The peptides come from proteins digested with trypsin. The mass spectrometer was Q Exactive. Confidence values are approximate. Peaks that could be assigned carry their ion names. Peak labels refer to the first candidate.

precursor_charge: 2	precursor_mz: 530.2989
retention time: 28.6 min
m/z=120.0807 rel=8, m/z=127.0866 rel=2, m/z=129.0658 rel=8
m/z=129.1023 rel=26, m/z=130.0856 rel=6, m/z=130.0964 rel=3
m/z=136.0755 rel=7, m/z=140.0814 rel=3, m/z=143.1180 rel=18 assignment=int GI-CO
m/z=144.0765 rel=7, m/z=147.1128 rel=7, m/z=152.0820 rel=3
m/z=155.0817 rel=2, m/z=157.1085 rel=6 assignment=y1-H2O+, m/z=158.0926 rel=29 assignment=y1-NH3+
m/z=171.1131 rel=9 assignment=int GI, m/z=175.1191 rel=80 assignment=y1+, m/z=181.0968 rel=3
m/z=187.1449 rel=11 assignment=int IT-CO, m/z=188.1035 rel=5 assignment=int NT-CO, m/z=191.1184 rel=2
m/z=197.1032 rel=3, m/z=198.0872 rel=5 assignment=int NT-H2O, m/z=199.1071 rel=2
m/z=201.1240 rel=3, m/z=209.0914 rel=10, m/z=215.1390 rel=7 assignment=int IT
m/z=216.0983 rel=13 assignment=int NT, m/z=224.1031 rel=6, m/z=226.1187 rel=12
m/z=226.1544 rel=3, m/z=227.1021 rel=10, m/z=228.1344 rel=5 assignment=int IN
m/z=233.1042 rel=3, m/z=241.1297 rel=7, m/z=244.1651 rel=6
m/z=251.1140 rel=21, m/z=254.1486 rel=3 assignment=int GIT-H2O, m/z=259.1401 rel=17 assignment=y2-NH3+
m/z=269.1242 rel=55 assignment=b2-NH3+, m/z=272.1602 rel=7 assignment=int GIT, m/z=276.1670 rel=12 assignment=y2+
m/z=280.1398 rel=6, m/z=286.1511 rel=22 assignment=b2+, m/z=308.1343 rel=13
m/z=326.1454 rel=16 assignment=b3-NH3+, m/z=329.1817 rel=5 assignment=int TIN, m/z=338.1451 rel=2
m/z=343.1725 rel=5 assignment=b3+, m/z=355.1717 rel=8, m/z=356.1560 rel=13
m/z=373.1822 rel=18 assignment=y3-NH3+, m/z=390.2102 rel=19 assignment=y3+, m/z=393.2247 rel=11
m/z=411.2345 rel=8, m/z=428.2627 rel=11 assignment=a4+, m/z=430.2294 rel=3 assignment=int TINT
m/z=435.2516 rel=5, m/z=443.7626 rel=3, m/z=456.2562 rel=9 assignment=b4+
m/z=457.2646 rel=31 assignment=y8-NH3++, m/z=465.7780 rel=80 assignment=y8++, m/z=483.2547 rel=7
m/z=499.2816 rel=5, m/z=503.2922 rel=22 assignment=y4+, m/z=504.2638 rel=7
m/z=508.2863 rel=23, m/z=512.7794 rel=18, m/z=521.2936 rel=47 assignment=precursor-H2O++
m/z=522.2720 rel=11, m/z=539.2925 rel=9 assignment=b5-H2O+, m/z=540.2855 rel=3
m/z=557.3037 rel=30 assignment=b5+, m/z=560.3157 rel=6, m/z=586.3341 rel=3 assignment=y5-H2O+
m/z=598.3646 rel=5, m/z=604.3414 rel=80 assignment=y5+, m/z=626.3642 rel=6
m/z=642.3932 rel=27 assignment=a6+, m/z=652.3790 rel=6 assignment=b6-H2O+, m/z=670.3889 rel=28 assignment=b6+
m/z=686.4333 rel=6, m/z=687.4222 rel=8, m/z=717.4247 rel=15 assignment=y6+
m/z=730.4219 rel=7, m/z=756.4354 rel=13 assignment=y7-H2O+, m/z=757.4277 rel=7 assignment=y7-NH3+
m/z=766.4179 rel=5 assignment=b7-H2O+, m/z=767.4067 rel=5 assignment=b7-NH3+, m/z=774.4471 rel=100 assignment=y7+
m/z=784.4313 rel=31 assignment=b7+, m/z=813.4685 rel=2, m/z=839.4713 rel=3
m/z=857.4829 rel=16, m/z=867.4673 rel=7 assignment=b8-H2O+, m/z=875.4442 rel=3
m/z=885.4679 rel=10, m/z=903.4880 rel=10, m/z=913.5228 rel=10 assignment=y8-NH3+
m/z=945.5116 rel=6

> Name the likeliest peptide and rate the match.
ERGITINTR, high, 99%

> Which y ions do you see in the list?
y1, y2, y3, y4, y5, y6, y7 and y8.

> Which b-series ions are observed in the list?
b2, b3, b4, b5, b6 and b7.